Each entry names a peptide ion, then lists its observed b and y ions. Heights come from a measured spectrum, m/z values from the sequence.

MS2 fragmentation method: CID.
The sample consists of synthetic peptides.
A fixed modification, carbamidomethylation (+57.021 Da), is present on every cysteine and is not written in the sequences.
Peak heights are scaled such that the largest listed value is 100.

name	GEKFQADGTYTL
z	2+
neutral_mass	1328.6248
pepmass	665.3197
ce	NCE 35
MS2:
(233.150 23.7) y2
(315.166 8.2) b3
(396.213 13.4) y3
(462.235 14.4) b4
(497.261 4.1) y4
(549.249 7.2) b10++
(554.282 17.5) y5
(572.288 9.3) y10++
(590.293 100.0) b5
(599.772 81.4) b11++
(740.346 49.5) y7
(776.357 44.3) b7
(833.379 6.2) b8
(868.405 12.4) y8
(934.427 25.8) b9
(1015.473 24.7) y9
(1097.490 53.6) b10
(1143.568 5.2) y10
(1198.537 5.2) b11

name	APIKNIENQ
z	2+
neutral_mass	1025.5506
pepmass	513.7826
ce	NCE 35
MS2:
(147.076 4.7) y1
(169.097 7.8) b2
(261.119 35.9) y2
(282.181 14.1) b3
(373.196 6.2) y6++
(383.727 3.1) b7++
(390.162 15.6) y3
(410.276 17.2) b4
(429.738 12.5) y7++
(440.748 14.1) b8++
(478.264 100.0) y8++
(503.246 9.4) y4
(524.319 3.1) b5
(617.289 18.8) y5
(637.403 46.9) b6
(745.384 32.8) y6
(766.446 96.9) b7
(858.468 25.0) y7
(880.489 67.2) b8

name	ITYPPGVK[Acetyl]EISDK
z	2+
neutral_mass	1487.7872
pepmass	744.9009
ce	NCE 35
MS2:
(349.172 1.0) y3
(462.256 1.0) y4
(507.777 2.0) y9++
(556.303 100.0) y10++
(637.835 48.0) y11++
(688.359 1.0) y12++
(728.398 2.0) b7
(761.404 3.0) y6
(1014.547 10.0) y9
(1111.599 33.0) y10
(1140.630 2.0) b10
(1274.663 4.0) y11

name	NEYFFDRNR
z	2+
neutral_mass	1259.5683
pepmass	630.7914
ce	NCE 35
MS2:
(244.093 14.0) b2
(280.649 2.0) y4++
(289.162 13.0) y2
(354.183 5.0) y5++
(407.156 30.0) b3
(427.717 27.0) y6++
(445.263 48.0) y3
(486.714 8.0) b7++
(509.249 100.0) y7++
(543.736 22.0) b8++
(554.225 15.0) b4
(560.290 14.0) y4
(573.770 72.0) y8++
(701.293 31.0) b5
(707.358 8.0) y5
(816.320 15.0) b6
(854.427 9.0) y6
(972.421 8.0) b7
(1017.490 8.0) y7
(1086.464 7.0) b8
(1146.533 2.0) y8

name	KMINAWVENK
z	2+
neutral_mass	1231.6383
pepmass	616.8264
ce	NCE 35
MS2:
(260.143 7.0) b2
(261.156 29.0) y2
(338.177 4.0) y5++
(373.227 12.0) b3
(373.695 2.0) y6++
(390.198 11.0) y3
(422.231 2.0) b7++
(486.752 5.0) b8++
(487.270 5.0) b4
(489.267 19.0) y4
(543.774 2.0) b9++
(552.779 6.0) y9++
(558.307 17.0) b5
(675.346 31.0) y5
(744.386 17.0) b6
(746.383 21.0) y6
(843.455 38.0) b7
(860.426 51.0) y7
(972.497 73.0) b8
(973.510 100.0) y8
(1086.540 16.0) b9
(1104.551 88.0) y9

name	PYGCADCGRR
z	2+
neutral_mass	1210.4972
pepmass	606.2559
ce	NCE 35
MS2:
(175.119 4.0) y1
(261.123 3.0) b2
(318.145 2.0) b3
(388.242 1.0) y3
(476.198 7.0) y8++
(478.175 6.0) b4
(519.200 2.0) b9++
(548.272 100.0) y4
(549.213 32.0) b5
(557.729 6.0) y9++
(663.299 13.0) y5
(664.240 92.0) b6
(734.336 3.0) y6
(824.270 2.0) b7
(951.388 3.0) y8
(1037.393 7.0) b9

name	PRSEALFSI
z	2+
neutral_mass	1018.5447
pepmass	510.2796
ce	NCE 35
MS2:
(219.134 47.0) y2
(235.622 1.0) b4++
(254.161 2.0) b2
(366.202 22.0) y3
(401.216 16.0) b7++
(444.732 80.0) b8++
(461.753 2.0) y8++
(470.236 5.0) b4
(479.286 3.0) y4
(541.273 8.0) b5
(654.357 56.0) b6
(766.398 2.0) y7
(801.425 100.0) b7
(888.457 25.0) b8